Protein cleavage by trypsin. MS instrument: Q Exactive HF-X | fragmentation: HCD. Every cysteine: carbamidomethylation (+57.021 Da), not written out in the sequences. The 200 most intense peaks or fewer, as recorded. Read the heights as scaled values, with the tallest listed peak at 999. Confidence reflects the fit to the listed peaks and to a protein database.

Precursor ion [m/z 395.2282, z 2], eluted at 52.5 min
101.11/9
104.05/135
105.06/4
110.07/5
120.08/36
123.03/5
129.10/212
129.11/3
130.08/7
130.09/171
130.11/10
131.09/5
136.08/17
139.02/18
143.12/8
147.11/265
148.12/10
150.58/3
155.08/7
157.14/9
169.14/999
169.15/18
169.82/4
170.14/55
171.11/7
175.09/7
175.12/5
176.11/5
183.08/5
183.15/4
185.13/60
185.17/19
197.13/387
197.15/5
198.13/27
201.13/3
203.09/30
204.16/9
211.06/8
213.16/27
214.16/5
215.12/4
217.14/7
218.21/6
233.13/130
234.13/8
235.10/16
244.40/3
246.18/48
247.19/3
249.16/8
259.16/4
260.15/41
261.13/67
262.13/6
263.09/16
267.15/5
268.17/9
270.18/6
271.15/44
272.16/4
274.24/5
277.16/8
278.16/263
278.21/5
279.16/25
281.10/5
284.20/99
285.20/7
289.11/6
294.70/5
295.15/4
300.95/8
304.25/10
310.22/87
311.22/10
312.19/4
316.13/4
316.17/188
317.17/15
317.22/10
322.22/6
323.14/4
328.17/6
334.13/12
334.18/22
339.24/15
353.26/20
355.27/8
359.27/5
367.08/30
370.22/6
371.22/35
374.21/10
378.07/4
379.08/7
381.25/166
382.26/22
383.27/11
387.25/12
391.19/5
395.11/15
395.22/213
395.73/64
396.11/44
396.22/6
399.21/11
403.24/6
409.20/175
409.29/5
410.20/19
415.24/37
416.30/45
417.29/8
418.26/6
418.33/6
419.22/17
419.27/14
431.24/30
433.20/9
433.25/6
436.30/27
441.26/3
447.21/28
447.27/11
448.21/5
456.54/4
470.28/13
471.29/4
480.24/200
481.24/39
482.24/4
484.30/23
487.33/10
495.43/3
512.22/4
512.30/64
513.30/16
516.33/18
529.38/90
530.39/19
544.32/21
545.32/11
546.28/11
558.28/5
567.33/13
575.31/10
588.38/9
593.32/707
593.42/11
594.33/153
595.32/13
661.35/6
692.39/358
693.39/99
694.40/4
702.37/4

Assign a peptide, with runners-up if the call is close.
PVLAMMK
Est. probability: 99%
Also possible: none in contention

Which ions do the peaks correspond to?
a2 at 169.14, y5 at 593.32, b2 at 197.13, y6 at 692.39, y1 at 147.11, y2 at 278.16, prec++ at 395.22, y1-H2O at 129.10, y4 at 480.24, internal LAM at 316.17, y3 at 409.20, y1-NH3 at 130.09, b4 at 381.25, y5 M+1 at 594.33, imm. M at 104.05, y6 M+1 at 693.39, internal VLA at 284.20, b3 at 310.22, y2-NH3 at 261.13, prec++ M+1 at 395.73, b5 at 512.30, internal LA at 185.13, a2 M+1 at 170.14, y2-H2O at 260.15, y4 M+1 at 481.24, internal VLAM at 415.24, internal AM at 203.09, b2 M+1 at 198.13, internal VL at 213.16, y2 M+1 at 279.16, a5 at 484.30, b4 M+1 at 382.26, a4 at 353.26, y3 M+1 at 410.20, internal VL-CO at 185.17, internal MM-CO at 235.10, internal MM at 263.09, b5 M+1 at 513.30, internal LAM M+1 at 317.17, internal AMM at 334.13, y1 M+1 at 148.12, b3 M+1 at 311.22, imm. K at 101.11, internal LA-CO at 157.14, internal AM-CO at 175.09, internal VLA M+1 at 285.20, y2-NH3 M+1 at 262.13, y3-H2O at 391.19, y1-NH3 M+1 at 131.09, y6 M+2 at 694.40, imm. M M+1 at 105.06

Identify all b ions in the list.
b2, b3, b4 and b5.